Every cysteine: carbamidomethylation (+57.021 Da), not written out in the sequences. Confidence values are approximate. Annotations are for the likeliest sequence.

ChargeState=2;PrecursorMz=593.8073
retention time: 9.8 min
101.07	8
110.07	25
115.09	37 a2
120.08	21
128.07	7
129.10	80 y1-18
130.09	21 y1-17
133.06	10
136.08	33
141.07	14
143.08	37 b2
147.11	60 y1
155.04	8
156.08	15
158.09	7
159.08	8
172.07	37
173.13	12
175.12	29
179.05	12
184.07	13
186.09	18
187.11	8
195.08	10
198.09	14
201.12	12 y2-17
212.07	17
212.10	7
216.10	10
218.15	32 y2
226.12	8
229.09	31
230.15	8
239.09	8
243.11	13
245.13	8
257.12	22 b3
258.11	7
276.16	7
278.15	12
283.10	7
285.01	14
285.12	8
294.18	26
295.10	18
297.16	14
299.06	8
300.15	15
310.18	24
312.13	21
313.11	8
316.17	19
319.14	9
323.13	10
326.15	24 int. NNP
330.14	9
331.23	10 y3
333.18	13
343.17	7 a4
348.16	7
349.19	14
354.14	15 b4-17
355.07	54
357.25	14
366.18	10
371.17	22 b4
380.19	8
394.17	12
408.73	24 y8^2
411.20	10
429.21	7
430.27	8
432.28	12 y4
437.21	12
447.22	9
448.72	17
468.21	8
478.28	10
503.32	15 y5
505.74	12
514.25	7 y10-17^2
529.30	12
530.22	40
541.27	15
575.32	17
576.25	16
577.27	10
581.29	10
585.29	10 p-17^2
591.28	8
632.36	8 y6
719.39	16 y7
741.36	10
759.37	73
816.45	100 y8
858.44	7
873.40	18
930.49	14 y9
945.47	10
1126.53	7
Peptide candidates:
  AANNPSEATIAK (firm, 99%)
PTMs: none
Explained intensity: 34%
Bonds covered: 10 of 11
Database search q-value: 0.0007
Precursor neutral mass: 1185.600 Da

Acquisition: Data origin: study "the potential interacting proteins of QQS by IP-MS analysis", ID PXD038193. The sample comes from Arabidopsis thaliana. The sample: material: anthers; time: flower stage 12-15; genotype: QQS overexpression (35S:QQS-Flag); extract: anti-FLAG immunoprecipitation. Peptides were generated by digestion with trypsin. Spectra were acquired by HCD fragmentation; the instrument was LTQ.